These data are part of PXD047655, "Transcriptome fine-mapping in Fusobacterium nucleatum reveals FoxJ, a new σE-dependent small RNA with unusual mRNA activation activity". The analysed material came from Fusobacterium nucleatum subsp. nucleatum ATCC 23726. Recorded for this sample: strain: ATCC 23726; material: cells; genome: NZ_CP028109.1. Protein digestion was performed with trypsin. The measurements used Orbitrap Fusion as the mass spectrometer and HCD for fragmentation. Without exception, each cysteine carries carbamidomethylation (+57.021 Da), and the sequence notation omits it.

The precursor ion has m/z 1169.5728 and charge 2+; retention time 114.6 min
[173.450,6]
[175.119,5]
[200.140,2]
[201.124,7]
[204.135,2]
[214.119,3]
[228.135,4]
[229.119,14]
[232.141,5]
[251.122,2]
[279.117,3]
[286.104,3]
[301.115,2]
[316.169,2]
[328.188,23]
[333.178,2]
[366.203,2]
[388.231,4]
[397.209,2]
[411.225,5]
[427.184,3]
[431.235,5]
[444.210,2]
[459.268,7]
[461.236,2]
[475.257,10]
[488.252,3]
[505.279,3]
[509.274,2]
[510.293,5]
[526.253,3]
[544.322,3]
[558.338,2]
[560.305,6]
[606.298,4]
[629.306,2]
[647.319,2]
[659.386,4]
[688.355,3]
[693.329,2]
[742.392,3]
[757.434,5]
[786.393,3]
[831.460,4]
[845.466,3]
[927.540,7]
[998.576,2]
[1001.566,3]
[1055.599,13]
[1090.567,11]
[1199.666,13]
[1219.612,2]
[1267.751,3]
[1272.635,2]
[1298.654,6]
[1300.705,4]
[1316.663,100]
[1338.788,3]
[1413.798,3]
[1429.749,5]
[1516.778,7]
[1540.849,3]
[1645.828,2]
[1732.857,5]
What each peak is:
175.12 y1
232.14 y2
388.23 y4
459.27 y5
558.34 y6
659.39 y7
845.47 y8
1090.57 y11
1219.61 y12
1316.66 y13
1429.75 y14
1516.78 y15
1645.83 y16
1732.86 y17
229.12 b2
328.19 b3
475.26 b4
606.30 b5
693.33 b6
1298.65 y13-18
201.12 a2
214.12 internal-GVG
228.14 internal-VAG
251.12 internal-FM-28
279.12 internal-FM
397.21 internal-IPEG
488.25 internal-TWTV
Interpretation: DLVFMSESIPEGSTWTVAGVGR
P(correct): 99%
Monoisotopic mass: 2337.1311 Da | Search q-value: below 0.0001 | Protein match: 3-keto-5-aminohexanoate cleavage enzyme (kce, Q8RHX2) | Taxon: Fusobacterium nucleatum | Neutral mass: 2337.131 Da